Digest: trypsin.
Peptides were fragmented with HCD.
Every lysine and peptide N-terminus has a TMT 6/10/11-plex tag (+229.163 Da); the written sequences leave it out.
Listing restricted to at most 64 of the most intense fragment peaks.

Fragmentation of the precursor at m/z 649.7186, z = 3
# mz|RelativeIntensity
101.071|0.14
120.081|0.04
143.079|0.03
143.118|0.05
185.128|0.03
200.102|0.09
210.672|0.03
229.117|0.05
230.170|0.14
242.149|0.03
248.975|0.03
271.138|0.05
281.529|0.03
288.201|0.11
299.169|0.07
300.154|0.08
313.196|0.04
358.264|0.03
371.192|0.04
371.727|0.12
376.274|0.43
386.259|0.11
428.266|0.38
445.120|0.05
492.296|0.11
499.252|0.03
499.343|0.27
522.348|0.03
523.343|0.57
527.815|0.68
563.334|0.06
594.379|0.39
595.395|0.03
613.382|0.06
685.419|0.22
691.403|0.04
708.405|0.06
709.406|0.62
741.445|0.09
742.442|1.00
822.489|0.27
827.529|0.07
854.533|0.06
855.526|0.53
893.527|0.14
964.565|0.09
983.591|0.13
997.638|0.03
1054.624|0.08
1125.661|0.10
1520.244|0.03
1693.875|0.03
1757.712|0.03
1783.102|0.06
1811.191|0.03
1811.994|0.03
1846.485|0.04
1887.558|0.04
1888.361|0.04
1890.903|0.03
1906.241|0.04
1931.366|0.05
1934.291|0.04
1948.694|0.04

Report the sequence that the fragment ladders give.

With a charge of 3+, the precursor at m/z 649.7186 amounts to 1946.134 Da as a neutral molecule.

y series (read from the C-terminus; start 19.018, water plus a proton):
y1 376.274: +357.256 = K(+229.16)
y2 523.343: +147.069 = F
y3 594.379: +71.036 = A
y4 709.406: +115.027 = D
y5 822.489: +113.083 = L/I
y6 893.527: +71.038 = A
y7 964.565: +71.038 = A
Remainder from the last y ion to MH+: 982.58 = a stretch that the mass alone does not identify

b-ion series, N-terminus onward, starting at 1.007 (a proton):
b 386.259: +385.252 = a gap, perhaps R, or G + V, after taking off the terminal +229.16
b 499.343: +113.084 = L/I
b 685.419: +186.076 = W
b 742.442: +57.023 = G
b 855.526: +113.084 = L/I
b 983.591: +128.065 = Q
b 1054.624: +71.033 = A
b 1125.661: +71.037 = A

From these steps alone: (385.252 Da)LWGLQAALDAFK. Read L as L or I.

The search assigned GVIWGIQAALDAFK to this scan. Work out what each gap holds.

[TMT6plex]-GV weighs 385.253, for the gap of 385.252.
The whole peptide comes to 1946.140 Da, against 1946.134 measured.

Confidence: very likely, 90%
Fragment annotation: 742.442 = b5, 709.406 = y4, 523.343 = y2, 855.526 = b6, 376.274 = y1, 594.379 = y3, 822.489 = y5, 499.343 = b3, 685.419 = b4, 101.071 = Imm-Q, 893.527 = y6, 230.170 = intact tag, 983.591 = b7, 386.259 = b2, 1125.661 = b9, 200.102 = int QA, 964.565 = y7, 300.154 = int ALD, 1054.624 = b8, 827.529 = a6, 299.169 = int GIQ, 229.117 = int LD, 271.138 = int QAA, 120.081 = Imm-F, 371.192 = int AALD, 358.264 = a2, 143.079 = int AA, 242.149 = int IQ, 185.128 = int AL